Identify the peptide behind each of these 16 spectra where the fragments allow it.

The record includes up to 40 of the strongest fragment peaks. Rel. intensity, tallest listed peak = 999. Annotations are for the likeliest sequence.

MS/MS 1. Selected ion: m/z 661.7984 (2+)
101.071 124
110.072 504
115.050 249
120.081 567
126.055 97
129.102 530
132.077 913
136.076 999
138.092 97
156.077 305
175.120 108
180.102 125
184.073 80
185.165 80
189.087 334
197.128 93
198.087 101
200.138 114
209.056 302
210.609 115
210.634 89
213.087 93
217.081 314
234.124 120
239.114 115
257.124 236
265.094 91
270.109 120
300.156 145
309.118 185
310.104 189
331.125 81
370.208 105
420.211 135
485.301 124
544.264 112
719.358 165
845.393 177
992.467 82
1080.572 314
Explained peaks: 156.077 [y1], 257.124 [y2], 370.208 [y3], 845.393 [y7], 992.467 [y8], 217.081 [b2], 331.125 [b3], 239.114 [y2-H2O], 189.087 [a2], 110.072 [imm H], 120.081 [imm F]
First choice: SENFGC[+71.0371]LMITH (prob. 0.85)
Protein's organism: Bacillus subtilis

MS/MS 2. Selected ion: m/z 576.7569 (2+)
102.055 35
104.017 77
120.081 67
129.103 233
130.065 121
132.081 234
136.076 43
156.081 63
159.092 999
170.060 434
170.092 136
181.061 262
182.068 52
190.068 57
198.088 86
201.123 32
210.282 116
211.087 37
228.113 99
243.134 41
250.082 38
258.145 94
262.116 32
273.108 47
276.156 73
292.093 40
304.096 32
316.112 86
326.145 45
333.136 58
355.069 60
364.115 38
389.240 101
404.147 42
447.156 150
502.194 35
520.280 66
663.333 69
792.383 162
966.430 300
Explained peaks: 276.156 [y2], 389.240 [y3], 520.280 [y4], 663.333 [y5], 792.383 [y6], 966.430 [y7], 129.103 [y1-H2O], 258.145 [y2-H2O], 333.136 [a2], 243.134 [LE internal], 273.108 [EE[+14.0157] internal], 304.096 [C[+71.0371]E internal], 404.147 [EE[+14.0157]M internal], 447.156 [C[+71.0371]EE[+14.0157] internal], 102.055 [imm E], 159.092 [imm W]
First choice: WC[+71.0371]EE[+14.0157]MLEK (prob. 0.35)

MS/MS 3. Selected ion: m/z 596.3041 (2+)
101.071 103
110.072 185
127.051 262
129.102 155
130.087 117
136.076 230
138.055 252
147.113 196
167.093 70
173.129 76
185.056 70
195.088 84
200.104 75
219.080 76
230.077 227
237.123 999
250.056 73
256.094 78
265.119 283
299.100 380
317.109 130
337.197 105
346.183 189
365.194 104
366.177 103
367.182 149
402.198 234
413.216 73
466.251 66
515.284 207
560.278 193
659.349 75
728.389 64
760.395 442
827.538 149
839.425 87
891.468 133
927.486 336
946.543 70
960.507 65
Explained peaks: 147.113 [y1], 402.198 [y4], 515.284 [y5], 728.389 [y7], 927.486 [y9], 265.119 [b2], 129.102 [y1-H2O], 130.087 [y1-NH3], 839.425 [y8-NH3], 237.123 [a2], 256.094 [SN[Ammonia-loss]A internal], 413.216 [AQNV internal], 101.071 [imm Q], 136.076 [imm Y]
First choice: TYAQNVISN[Ammonia-loss]AK (prob. 0.70)

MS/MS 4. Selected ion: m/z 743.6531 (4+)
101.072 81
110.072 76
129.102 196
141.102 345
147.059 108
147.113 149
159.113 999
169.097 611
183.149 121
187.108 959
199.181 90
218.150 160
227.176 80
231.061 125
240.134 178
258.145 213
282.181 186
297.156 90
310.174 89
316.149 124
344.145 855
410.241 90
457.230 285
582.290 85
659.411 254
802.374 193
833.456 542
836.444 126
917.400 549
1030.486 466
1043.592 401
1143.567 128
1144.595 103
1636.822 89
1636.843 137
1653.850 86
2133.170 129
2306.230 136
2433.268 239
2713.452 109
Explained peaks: 147.113 [y1], 218.150 [y2], 659.411 [y7], 833.456 [y8], 1043.592 [y10], 1636.843 [y15], 2133.170 [y20], 2433.268 [y24], 187.108 [b2], 258.145 [b3], 129.102 [y1-H2O], 1144.595 [y22-NH3++], 169.097 [b2-H2O], 240.134 [b3-H2O], 159.113 [a2], 199.181 [LI-CO internal], 227.176 [LI internal], 282.181 [PAL internal], 410.241 [PALGA internal], 110.072 [imm H]
First choice: SVAPALGAGN[+0.9840]GVVLKPHEETPIC[+71.0371]GGTLIAK (prob. 0.75)

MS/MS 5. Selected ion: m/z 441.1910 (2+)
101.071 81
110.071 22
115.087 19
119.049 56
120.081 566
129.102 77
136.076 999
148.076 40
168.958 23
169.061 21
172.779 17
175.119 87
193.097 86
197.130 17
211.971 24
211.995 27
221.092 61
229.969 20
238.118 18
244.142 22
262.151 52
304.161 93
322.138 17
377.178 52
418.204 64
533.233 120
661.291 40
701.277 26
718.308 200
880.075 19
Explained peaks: 175.119 [y1], 304.161 [y2], 418.204 [y3], 533.233 [y4], 661.291 [y5], 718.308 [y6], 221.092 [b2], 701.277 [y6-NH3], 193.097 [a2], 101.071 [imm Q], 136.076 [imm Y]
First choice: YGQN[Deamidated]NER (prob. 0.95)
Precursor error: -0.1 ppm
Cleavages seen: 6 of 6
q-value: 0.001
Protein's organism: Bacillus subtilis

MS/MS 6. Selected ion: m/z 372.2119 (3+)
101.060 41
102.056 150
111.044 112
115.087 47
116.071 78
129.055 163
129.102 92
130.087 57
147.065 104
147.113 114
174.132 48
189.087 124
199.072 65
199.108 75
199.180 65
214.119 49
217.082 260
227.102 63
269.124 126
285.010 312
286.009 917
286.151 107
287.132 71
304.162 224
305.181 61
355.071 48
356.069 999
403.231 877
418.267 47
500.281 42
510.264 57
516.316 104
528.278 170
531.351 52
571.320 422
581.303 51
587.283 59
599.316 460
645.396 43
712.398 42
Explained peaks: no ion series assigned
First choice: unassigned

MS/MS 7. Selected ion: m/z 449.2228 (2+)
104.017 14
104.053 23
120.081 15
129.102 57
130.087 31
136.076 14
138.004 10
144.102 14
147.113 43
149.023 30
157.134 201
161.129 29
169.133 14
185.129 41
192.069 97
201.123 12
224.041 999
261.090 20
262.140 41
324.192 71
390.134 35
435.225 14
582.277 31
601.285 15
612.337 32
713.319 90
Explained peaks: 147.113 [y1], 582.277 [y4], 713.319 [y5], 185.129 [b2], 129.102 [y1-H2O], 130.087 [y1-NH3], 435.225 [y3-H2O], 157.134 [a2], 104.053 [imm M], 136.076 [imm Y]
First choice: ALMEE[Methyl]YK (prob. 0.30)

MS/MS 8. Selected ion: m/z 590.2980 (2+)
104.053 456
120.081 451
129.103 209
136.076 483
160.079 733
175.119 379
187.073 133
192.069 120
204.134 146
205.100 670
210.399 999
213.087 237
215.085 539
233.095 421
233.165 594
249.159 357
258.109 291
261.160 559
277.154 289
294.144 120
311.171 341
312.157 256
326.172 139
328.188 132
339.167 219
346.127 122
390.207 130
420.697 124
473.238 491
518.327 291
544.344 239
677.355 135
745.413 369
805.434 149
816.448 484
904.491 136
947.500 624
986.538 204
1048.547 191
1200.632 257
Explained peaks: 175.119 [y1], 544.344 [y4], 745.413 [y6], 816.448 [y7], 947.500 [y8], 1048.547 [y9], 233.095 [b2], 215.085 [b2-H2O], 346.127 [b3-H2O], 205.100 [a2], 104.053 [imm M]
First choice: MTMANSLE[Methyl]LR (prob. 0.85)
Precursor error: +2.3 ppm
Cleavages seen: 6 of 9
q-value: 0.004
Protein's organism: Bacillus subtilis

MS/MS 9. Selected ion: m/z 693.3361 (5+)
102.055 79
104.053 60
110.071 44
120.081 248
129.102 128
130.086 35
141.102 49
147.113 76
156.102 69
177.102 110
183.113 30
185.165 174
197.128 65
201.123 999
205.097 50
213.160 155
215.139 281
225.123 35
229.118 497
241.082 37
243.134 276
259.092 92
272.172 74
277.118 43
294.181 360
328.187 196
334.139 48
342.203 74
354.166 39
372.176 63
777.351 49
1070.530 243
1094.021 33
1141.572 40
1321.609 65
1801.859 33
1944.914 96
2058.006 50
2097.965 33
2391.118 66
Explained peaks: 147.113 [y1], 294.181 [y2], 1070.530 [y9], 1141.572 [y10], 1801.859 [y16], 1944.914 [y17], 2058.006 [y18], 1094.021 [y19++], 2391.118 [y21], 229.118 [b2], 328.187 [b3], 129.102 [y1-H2O], 130.086 [y1-NH3], 201.123 [a2], 177.102 [GF-CO internal], 185.165 [IV-CO internal], 205.097 [GF internal], 213.160 [IV internal], 215.139 [LE-CO internal], 225.123 [LE-H2O internal], 241.082 [EE-H2O internal], 243.134 [LE internal], 259.092 [EE internal], 277.118 [FE internal], 334.139 [GFE internal], 342.203 [VLE internal], 354.166 [ELE-H2O internal], 372.176 [ELE internal], 102.055 [imm E], 104.053 [imm M], 110.071 [imm H], 120.081 [imm F]
First choice: DIVLELEEMGFEIE[Methyl]ASHHEVAPGQHEIDFK (prob. 0.25) / DIVLELEEMGFEIEASHHE[Methyl]VAPGQHEIDFK (prob. 0.05)
The fragments leave the site open.

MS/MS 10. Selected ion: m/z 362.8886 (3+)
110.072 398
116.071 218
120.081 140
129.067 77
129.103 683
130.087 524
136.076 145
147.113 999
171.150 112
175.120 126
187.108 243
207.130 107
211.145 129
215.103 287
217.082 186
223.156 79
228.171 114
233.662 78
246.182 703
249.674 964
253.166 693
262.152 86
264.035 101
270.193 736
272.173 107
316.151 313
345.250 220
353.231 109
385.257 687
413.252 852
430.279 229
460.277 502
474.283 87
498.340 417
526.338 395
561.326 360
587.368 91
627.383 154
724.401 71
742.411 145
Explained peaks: 147.113 [y1], 246.182 [y2], 345.250 [y3], 460.277 [y4], 561.326 [y5], 270.193 [b2], 413.252 [b3], 207.130 [b3++], 526.338 [b4], 627.383 [b5], 742.411 [b6], 129.103 [y1-H2O], 130.087 [y1-NH3], 228.171 [y2-H2O], 253.166 [b2-NH3], 724.401 [b6-H2O], 385.257 [a3], 498.340 [a4], 187.108 [DV-CO internal], 215.103 [DV internal], 217.082 [TD internal], 316.151 [TDV internal]
First choice: LRE[Methyl]ITDVVK (prob. 0.90)
Precursor error: -0.4 ppm
Cleavages seen: 7 of 8
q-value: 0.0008
Protein's organism: Bacillus subtilis

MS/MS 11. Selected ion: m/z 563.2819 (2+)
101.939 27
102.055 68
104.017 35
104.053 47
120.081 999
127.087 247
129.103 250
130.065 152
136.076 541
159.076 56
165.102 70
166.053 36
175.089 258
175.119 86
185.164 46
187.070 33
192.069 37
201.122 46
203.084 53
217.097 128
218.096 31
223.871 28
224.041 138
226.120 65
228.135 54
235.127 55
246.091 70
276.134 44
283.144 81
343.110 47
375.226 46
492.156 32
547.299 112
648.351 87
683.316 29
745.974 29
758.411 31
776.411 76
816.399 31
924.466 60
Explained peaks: 175.119 [y1], 547.299 [y4], 648.351 [y5], 776.411 [y6], 203.084 [b2], 175.089 [a2], 276.134 [FQ internal], 104.053 [imm M], 120.081 [imm F]
First choice: AMFQTMQLR (prob. 0.80)

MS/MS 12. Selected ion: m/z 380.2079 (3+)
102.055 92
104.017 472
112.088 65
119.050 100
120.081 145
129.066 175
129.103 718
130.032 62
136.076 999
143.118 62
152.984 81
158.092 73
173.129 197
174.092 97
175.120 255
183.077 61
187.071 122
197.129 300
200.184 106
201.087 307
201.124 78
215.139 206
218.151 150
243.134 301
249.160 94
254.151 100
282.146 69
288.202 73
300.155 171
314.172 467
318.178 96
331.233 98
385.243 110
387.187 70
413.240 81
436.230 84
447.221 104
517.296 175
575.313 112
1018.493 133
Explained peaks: 175.120 [y1], 318.178 [y2], 447.221 [y3], 575.313 [y4], 158.092 [y1-NH3], 249.160 [a2], 102.055 [imm E], 112.088 [imm R-NH3], 136.076 [imm Y]
First choice: YLSSLKEE[Methyl]R (prob. 0.65)

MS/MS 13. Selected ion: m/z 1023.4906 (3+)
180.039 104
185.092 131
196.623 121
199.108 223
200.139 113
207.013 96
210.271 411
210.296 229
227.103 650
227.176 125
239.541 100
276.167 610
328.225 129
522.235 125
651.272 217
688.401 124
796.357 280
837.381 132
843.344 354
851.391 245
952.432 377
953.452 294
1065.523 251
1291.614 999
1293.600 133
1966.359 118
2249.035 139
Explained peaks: 276.167 [y2], 522.235 [y4], 651.272 [y5], 851.391 [y7], 952.432 [y8], 1065.523 [y9], 1291.614 [y11], 227.176 [b2], 328.225 [b3], 185.092 [PS internal], 199.108 [EP-CO internal], 227.103 [EP internal]
First choice: LLTYLTTEPSVNDSQDPEITSIEMDSR[Methyl] (prob. 0.35)

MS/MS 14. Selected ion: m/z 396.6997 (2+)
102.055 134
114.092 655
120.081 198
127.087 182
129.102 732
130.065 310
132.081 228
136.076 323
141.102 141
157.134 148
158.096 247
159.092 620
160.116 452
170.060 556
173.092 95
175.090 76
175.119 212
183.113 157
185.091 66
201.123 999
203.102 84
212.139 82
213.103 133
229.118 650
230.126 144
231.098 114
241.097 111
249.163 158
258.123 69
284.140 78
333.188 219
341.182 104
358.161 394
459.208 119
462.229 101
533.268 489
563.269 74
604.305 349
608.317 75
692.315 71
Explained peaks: 175.119 [y1], 333.188 [y3], 462.229 [y4], 533.268 [y5], 604.305 [y6], 258.123 [b2], 230.126 [a2], 102.055 [imm E], 159.092 [imm W]
First choice: WAAETGR selected as M+2 (prob. 0.99)
Cleavages seen: 5 of 6
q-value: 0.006
Protein's organism: Bacillus subtilis

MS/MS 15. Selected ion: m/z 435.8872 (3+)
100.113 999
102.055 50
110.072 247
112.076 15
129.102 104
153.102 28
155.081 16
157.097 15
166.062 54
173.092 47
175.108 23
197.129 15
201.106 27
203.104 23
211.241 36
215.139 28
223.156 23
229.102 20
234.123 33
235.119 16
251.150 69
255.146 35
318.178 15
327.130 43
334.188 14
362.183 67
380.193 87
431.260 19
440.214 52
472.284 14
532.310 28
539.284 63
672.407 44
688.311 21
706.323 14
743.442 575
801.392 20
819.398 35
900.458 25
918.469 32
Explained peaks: 318.178 [y2], 431.260 [y3], 532.310 [y4], 203.104 [b2], 175.108 [a2]
First choice: TTPMANASTIE[Methyl]R (prob. 0.35)

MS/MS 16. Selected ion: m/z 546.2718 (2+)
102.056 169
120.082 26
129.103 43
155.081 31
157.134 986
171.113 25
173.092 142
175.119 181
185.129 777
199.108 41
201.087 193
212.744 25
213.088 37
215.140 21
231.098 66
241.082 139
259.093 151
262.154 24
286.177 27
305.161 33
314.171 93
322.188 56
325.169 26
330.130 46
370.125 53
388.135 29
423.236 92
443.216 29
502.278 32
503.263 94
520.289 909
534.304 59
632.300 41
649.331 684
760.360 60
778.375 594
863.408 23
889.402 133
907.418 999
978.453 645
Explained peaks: no ion series assigned
First choice: unknown

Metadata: Taxon: Bacillus subtilis subsp. subtilis str. 168. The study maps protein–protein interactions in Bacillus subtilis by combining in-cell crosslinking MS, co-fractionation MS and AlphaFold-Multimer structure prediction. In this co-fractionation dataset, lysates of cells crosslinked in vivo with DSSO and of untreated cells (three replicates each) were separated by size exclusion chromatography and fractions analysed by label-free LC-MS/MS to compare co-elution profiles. Enzyme used for proteolysis: trypsin. The instrument was Q Exactive.